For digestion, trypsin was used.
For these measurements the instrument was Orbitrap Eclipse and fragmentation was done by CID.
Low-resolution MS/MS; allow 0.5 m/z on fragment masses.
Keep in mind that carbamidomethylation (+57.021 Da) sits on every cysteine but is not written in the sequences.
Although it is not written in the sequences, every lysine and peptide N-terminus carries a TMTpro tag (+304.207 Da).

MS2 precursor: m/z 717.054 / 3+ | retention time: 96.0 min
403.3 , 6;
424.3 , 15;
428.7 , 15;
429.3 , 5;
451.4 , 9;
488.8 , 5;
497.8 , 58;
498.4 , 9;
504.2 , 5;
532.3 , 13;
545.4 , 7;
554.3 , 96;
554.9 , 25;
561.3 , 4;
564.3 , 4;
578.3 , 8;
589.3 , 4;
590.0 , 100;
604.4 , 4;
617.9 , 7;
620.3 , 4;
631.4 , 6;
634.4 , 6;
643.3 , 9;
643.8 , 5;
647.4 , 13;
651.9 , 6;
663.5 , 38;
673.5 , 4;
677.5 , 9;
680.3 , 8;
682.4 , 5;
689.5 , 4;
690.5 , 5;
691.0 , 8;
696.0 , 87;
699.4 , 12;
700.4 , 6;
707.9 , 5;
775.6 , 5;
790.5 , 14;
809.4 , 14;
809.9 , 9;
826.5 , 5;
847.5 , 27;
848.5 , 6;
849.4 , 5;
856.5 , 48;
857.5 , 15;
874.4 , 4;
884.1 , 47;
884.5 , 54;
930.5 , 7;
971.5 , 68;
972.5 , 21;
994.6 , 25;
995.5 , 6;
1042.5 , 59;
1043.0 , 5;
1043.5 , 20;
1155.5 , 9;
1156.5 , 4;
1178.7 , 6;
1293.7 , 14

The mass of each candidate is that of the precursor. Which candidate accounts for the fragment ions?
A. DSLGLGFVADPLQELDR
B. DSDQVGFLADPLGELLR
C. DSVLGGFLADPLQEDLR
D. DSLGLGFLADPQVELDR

Answer: D (DSLGLGFLADPQVELDR).

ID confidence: very strong
Identified fragments: 403.3 y3, 532.3 y4, 631.4 y5, 856.5 y7, 428.7 y7^2+, 971.5 y8, 1042.5 y9, 1155.5 y10, 578.3 y10^2+, 651.9 y11^2+, 680.3 y12^2+, 620.3 b3, 677.5 b4, 790.5 b5, 847.5 b6, 424.3 b6^2+, 994.6 b7, 497.8 b7^2+, 554.3 b8^2+, 1178.7 b9, 590.0 b9^2+, 1293.7 b10, 647.4 b10^2+, 696.0 b11^2+, 809.4 b13^2+, 930.5 b15^2+, 545.4 b8-H2O^2+, 848.5 b6 iso1, 857.5 y7 iso1, 972.5 y8 iso1, 995.5 b7 iso1, 1156.5 y10 iso1